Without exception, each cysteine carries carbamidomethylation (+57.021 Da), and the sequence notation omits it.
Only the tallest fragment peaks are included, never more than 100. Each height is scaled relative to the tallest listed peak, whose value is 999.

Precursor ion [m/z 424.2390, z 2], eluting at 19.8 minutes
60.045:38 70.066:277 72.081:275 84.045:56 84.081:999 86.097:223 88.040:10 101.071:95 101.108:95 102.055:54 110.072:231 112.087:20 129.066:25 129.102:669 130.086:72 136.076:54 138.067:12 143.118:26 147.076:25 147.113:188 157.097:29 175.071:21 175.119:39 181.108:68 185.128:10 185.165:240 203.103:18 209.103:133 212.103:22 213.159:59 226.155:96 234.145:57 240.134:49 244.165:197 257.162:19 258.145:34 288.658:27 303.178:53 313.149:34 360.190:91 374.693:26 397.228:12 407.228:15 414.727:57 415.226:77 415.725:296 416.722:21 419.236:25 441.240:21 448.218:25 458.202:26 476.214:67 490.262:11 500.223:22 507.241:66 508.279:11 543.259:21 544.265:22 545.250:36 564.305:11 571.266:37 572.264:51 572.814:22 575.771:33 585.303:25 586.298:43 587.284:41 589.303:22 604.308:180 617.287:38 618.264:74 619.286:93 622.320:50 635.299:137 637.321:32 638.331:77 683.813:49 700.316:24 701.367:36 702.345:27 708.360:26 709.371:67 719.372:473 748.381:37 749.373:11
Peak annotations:
  70.066 imm(P)
  84.081 imm(K-NH3)
  101.108 a(1)
  129.102 y(1)-H2O
  130.086 y(1)-NH3
  136.076 imm(Y)
  147.113 y(1)
  226.155 b(2)
  244.165 y(2)
  313.149 int PNT
  360.190 y(6)^2
  407.228 y(3)
  415.725 precursor-NH3^2
  476.214 int PNTY
  490.262 y(4)-H2O
  508.279 y(4)
  586.298 b(5)-H2O
  587.284 b(5)-NH3
  604.308 b(5)
  622.320 y(5)
  701.367 b(6)
  702.345 y(6)-NH3
  719.372 y(6)
Proposed peptides:
- KPNTYPK: 99%
Molecular formula: C39H62N10O11 | Monoisotopic mass: 846.4600 Da | Precursor error: +4.1 ppm | Backbone bonds with an ion: 6 of 6 | Precursor neutral mass: 846.463 Da | Residues the ladder does not order: none

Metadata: The sample was sourced from Homo sapiens. The sample: material: glioblastoma cell line cells. Which fragmentation method? HCD.